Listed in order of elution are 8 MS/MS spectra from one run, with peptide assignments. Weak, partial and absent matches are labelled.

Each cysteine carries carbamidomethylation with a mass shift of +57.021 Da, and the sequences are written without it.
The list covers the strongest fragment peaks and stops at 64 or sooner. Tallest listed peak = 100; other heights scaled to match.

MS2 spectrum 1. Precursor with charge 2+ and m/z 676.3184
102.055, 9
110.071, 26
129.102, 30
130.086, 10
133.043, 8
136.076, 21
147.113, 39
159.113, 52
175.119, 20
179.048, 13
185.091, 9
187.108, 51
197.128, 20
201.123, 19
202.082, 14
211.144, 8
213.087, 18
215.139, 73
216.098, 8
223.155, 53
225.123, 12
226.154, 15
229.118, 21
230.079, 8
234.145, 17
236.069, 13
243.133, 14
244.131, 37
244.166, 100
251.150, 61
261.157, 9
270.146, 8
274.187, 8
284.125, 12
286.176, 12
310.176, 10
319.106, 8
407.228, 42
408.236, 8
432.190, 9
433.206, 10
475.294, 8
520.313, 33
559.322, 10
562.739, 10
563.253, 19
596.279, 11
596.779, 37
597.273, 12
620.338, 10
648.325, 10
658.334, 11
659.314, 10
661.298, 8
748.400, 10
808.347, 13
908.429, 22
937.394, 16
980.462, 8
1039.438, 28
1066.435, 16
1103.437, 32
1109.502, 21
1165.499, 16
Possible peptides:
1) ELSNCQNVYPK (99%)
Formula: C57H90N16O20S
Share of listed intensity explained: 33%
Identified fragments: 147.113: y1, 244.166: y2, 407.228: y3, 620.338: y5, 748.400: y6, 908.429: y7, 1109.502: y9, 243.133: b2, 129.102: y1-18, 130.086: y1-17, 226.154: y2-18, 225.123: b2-18, 102.055: a1, 215.139: a2, 133.043: C(cam) immonium, 136.076: Y immonium
Probable second peptide in the scan: SVVEECGEDISK [z=2] - 187.108: b2, 234.145: y2, 286.176: b3, 808.347: y7, 937.394: y8, 1066.435: y9, 1165.499: y10

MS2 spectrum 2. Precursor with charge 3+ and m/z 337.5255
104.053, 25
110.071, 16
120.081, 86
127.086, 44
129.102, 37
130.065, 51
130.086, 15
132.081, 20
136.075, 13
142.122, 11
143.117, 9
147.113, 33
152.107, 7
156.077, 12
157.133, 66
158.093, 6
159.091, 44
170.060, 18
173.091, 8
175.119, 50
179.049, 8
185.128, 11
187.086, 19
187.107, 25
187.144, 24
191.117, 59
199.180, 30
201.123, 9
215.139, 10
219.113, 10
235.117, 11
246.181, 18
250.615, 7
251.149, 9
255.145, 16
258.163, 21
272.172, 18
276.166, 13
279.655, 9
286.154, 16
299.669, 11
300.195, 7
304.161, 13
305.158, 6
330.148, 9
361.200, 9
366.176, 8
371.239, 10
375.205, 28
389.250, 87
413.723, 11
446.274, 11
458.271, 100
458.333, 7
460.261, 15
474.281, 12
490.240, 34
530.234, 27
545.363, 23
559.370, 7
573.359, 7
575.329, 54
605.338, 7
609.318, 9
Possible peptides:
1) ALLDHISNK (90%)
Formula: C44H75N13O14
Share of listed intensity explained: 14%
Identified fragments: 147.113: y1, 299.669: y5^2, 413.723: y7^2, 185.128: b2, 129.102: y1-18, 130.086: y1-17, 157.133: a2, 110.071: H immonium

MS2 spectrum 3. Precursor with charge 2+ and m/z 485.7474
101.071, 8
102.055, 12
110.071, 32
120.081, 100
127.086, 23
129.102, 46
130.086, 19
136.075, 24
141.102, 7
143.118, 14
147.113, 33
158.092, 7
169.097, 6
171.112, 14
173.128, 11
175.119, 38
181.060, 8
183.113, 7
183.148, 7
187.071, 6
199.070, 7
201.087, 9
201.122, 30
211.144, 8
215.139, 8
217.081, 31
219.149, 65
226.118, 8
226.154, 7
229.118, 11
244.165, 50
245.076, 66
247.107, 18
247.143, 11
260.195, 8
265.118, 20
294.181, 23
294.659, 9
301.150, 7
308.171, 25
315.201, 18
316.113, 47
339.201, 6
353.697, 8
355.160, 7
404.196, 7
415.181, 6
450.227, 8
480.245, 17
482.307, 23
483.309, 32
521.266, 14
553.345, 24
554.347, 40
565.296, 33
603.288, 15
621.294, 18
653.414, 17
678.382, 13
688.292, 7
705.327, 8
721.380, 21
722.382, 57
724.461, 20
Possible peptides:
1) EYISYAPK (98%)
Formula: C46H67N9O14
Share of listed intensity explained: 21%
Identified fragments: 147.113: y1, 244.165: y2, 315.201: y3, 565.296: y5, 678.382: y6, 129.102: y1-18, 130.086: y1-17, 226.154: y2-18, 102.055: a1, 265.118: a2, 136.075: Y immonium

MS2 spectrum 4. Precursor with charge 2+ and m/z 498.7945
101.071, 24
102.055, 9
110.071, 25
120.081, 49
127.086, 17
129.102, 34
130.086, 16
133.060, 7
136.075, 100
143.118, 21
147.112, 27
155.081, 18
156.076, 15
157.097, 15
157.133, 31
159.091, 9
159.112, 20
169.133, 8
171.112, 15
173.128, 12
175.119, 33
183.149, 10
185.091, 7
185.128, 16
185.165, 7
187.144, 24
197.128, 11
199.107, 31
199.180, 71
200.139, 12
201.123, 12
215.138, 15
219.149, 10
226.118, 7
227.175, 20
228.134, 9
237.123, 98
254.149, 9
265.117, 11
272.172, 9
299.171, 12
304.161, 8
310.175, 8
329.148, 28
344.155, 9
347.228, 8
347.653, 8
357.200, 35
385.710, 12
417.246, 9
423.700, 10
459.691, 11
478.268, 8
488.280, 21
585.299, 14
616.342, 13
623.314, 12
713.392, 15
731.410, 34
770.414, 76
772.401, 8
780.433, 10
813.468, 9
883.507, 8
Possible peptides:
1) LLGPQALER (75%)
2) ILGPQALER (25%)
Leucine and isoleucine cannot be told apart here.
Identified fragments (first sequence): 175.119: y1, 304.161: y2, 417.246: y3, 488.280: y4, 616.342: y5, 713.392: y6, 357.200: y6^2, 770.414: y7, 385.710: y7^2, 227.175: b2, 199.180: a2, 101.071: Q immonium, 102.055: E immonium

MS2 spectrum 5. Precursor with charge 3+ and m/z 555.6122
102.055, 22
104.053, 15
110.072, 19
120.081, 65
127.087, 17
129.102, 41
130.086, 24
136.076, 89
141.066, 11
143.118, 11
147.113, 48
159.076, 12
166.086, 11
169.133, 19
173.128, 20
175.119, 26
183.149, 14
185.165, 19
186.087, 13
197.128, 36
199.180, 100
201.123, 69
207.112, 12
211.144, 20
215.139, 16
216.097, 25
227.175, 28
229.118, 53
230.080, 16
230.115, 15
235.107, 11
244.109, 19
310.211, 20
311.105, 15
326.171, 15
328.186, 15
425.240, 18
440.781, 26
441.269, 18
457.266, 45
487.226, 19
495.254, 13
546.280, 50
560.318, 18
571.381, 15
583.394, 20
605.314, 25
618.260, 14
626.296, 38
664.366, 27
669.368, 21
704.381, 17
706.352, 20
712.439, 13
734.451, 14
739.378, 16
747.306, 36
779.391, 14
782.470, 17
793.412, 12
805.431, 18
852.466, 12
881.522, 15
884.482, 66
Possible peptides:
1) RNDTMELTVTDIEK (90%)
Formula: C68H117N19O27S
Share of listed intensity explained: 17%
Identified fragments: 147.113: y1, 605.314: y5, 704.381: y6, 805.431: y7, 487.226: b4, 618.260: b5, 747.306: b6, 129.102: y1-18, 130.086: y1-17, 102.055: E immonium, 104.053: M immonium
Probable second peptide in the scan: QELIMNSFK [z=2] - 495.254: y4, 626.296: y5, 739.378: y6, 852.466: y7

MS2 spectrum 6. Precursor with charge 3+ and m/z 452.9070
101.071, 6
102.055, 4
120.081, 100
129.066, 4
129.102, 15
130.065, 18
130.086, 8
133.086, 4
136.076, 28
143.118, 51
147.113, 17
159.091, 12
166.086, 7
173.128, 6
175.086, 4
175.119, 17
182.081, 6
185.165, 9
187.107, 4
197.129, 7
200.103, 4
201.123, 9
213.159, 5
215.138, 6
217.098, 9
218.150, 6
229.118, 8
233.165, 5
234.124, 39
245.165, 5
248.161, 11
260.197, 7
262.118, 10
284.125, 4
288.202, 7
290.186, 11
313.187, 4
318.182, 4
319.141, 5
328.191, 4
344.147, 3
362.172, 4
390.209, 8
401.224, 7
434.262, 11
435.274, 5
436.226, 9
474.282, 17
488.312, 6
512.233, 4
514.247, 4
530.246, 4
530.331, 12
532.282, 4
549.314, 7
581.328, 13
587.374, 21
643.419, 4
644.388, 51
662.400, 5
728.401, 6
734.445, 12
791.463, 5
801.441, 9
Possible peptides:
1) VEATEVFFSVTK (99%)
Formula: C63H97N13O20
Share of listed intensity explained: 29%
Identified fragments: 147.113: y1, 248.161: y2, 434.262: y4, 581.328: y5, 728.401: y6, 229.118: b2, 530.246: b5, 129.102: y1-18, 130.086: y1-17, 512.233: b5-18, 201.123: a2, 102.055: E immonium, 120.081: F immonium

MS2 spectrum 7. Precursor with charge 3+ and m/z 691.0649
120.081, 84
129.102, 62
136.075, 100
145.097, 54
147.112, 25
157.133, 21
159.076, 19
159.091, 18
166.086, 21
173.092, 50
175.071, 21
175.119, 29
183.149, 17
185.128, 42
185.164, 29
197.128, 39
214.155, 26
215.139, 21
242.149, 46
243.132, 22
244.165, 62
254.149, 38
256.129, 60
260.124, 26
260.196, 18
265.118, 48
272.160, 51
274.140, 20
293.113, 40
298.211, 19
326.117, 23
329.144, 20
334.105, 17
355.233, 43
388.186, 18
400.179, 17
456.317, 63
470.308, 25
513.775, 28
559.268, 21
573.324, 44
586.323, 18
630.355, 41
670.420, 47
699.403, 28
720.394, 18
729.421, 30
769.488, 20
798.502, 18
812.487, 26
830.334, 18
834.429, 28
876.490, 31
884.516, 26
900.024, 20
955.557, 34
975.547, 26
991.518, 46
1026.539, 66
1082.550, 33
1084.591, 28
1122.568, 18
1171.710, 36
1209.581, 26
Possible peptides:
1) SSVANDVVKPIYGSVVPVLK (90%)
Formula: C95H159N23O28
Share of listed intensity explained: 20%
Identified fragments: 147.112: y1, 260.196: y2, 456.317: y4, 798.502: y8, 1171.710: y11, 175.071: b2, 274.140: b3, 129.102: y1-18, 256.129: b3-18, 136.075: Y immonium

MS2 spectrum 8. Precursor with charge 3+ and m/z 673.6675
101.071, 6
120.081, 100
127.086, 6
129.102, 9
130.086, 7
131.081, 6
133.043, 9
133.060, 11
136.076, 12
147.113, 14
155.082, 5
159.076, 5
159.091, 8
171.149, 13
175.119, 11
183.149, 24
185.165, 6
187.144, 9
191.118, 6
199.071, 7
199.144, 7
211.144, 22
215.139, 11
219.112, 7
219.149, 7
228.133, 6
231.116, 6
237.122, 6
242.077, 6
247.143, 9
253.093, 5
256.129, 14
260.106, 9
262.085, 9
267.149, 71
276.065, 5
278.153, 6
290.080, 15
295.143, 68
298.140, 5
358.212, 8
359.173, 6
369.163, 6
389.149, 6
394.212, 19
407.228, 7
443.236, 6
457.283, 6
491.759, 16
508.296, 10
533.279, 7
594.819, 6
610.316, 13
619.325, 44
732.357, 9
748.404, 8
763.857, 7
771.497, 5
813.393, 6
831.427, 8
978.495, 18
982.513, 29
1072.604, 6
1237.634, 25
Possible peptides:
1) FFVVCEPGTPHMESLLR (99%)
Formula: C91H139N23O25S2
Share of listed intensity explained: 65%
Identified fragments: 175.119: y1, 748.404: y6, 443.236: y7^2, 982.513: y8, 491.759: y8^2, 1237.634: y11, 619.325: y11^2, 763.857: y13^2, 813.393: y14^2, 295.143: b2, 394.212: b3, 533.279: y9-18^2, 610.316: y11-18^2, 267.149: a2, 127.086: int PG-28, 131.081: int GT-28, 155.082: int PG, 159.076: int GT, 171.149: int VV-28, 199.144: int VV, 219.149: int FV-28, 247.143: int FV, 256.129: int PGT, 260.106: int VC, 262.085: int CE-28, 290.080: int CE, 359.173: int VVC, 389.149: int VCE, 120.081: F immonium, 133.043: C(cam) immonium

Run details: The sample derives from Arabidopsis thaliana. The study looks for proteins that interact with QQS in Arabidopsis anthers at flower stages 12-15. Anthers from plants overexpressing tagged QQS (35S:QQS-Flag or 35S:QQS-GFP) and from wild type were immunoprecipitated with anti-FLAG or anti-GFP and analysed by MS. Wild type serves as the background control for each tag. The digestion used trypsin. Instrument: LTQ; fragmentation: HCD.